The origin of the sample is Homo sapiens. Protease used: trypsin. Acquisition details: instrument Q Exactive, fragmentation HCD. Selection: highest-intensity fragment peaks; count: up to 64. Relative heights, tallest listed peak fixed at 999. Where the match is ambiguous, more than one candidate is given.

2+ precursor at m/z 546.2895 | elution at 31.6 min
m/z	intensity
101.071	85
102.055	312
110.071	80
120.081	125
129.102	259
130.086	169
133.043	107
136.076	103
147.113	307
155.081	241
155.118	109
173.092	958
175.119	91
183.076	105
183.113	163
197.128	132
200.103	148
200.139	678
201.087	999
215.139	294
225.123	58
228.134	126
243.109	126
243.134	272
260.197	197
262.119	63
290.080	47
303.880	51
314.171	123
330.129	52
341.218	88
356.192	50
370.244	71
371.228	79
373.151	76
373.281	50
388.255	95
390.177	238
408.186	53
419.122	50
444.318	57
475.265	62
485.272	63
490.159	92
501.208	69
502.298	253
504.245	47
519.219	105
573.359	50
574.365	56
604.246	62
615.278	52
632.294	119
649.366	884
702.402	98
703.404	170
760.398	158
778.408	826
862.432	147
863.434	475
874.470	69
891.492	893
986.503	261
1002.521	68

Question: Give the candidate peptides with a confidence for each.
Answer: AQ[+0.9840]LEFNQIK 0.95

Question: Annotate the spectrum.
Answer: 147.113 is y1, 260.197 is y2, 388.255 is y3, 502.298 is y4, 649.366 is y5, 778.408 is y6, 891.492 is y7, 201.087 is b2, 314.171 is b3, 129.102 is y1-H2O, 130.086 is y1-NH3, 370.244 is y3-H2O, 371.228 is y3-NH3, 485.272 is y4-NH3, 760.398 is y6-H2O, 874.470 is y7-NH3, 1002.521 is y8-H2O, 183.076 is b2-H2O, 173.092 is a2, 215.139 is int(Q[+0.9840]L-CO), 243.109 is int(NQ), 243.134 is int(Q[+0.9840]L), 262.119 is int(FN), 356.192 is int(NQI), 390.177 is int(FNQ), 504.245 is int(LEFN), 519.219 is int(EFNQ), 101.071 is Q immonium, 102.055 is E immonium, 120.081 is F immonium

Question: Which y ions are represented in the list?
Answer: y1, y2, y3, y4, y5, y6 and y7.

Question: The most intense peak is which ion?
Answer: Assignment for m/z 201.087: b2, i.e. the first 2 residues (AQ), charge 1+.

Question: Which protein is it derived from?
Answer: Myosin-6 (MYH6, P13533), residues 1563 to 1571 (shared; other genes: 1).